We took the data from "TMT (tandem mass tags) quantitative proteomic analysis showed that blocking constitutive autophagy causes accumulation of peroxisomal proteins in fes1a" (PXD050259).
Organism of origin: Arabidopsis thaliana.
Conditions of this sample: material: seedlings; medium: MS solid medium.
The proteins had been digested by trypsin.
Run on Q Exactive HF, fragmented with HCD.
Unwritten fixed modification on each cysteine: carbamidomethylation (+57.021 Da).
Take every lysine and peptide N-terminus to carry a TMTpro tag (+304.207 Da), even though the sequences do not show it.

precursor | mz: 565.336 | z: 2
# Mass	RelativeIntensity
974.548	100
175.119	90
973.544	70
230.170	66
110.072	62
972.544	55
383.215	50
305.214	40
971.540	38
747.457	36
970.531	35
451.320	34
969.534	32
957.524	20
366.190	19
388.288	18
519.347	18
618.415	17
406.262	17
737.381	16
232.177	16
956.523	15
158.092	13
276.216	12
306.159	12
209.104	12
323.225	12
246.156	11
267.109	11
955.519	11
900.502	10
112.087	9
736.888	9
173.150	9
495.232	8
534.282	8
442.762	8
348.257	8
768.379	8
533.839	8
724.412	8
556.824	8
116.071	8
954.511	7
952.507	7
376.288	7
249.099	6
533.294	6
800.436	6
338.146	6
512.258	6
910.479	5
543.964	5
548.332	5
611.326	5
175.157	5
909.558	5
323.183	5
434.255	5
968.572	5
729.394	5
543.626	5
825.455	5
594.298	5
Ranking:
- TLVEHAR 99%
Modifications: only the fixed ones
Formula: C43[13C]7H85N13[15N]2O14
Share of listed intensity explained: 37%
Bond coverage: 6 of 6
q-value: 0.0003
Measured neutral mass: 1128.657 Da
Order not fixed by the main ion series: none
Peak annotations: [(110.072, "H immonium"), (112.087, "R-NH3 immonium"), (158.092, "y_1-NH3"), (175.119, "y_1"), (246.156, "y_2"), (305.214, "tag ion"), (338.146, "internal EHA"), (366.190, "y_3-NH3"), (383.215, "y_3"), (406.262, "b_1"), (442.762, "b_5^2"), (495.232, "y_4-NH3"), (512.258, "y_4"), (519.347, "b_2"), (556.824, "parent-NH3^2"), (594.298, "y_5-NH3"), (611.326, "y_5"), (618.415, "b_3"), (724.412, "y_6"), (747.457, "b_4")]